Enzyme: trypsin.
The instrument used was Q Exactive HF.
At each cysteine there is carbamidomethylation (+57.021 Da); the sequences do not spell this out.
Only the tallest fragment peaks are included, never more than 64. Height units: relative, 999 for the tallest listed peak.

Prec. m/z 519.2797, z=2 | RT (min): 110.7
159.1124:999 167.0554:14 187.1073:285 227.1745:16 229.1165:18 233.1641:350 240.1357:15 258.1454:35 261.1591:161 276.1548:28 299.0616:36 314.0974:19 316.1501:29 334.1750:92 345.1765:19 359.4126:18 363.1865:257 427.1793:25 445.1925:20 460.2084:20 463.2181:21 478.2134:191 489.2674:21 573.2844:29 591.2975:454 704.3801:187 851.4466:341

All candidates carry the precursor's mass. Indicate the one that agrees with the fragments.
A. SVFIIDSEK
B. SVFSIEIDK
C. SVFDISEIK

The answer is A, SVFIIDSEK. Match counts for b and y ions: 8 for A, 4 for B and 4 for C.

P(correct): 99%
Peak labels: 159.1124 a2; 187.1073 b2; 227.1745 internal-II; 229.1165 internal-ID; 233.1641 internal-FI-CO; 258.1454 y2-H2O; 261.1591 internal-FI; 276.1548 y2; 316.1501 internal-IDS; 334.1750 b3; 345.1765 y3-H2O; 363.1865 y3; 445.1925 internal-IDSE; 478.2134 y4; 489.2674 internal-FIID; 573.2844 y5-H2O; 591.2975 y5; 704.3801 y6; 851.4466 y7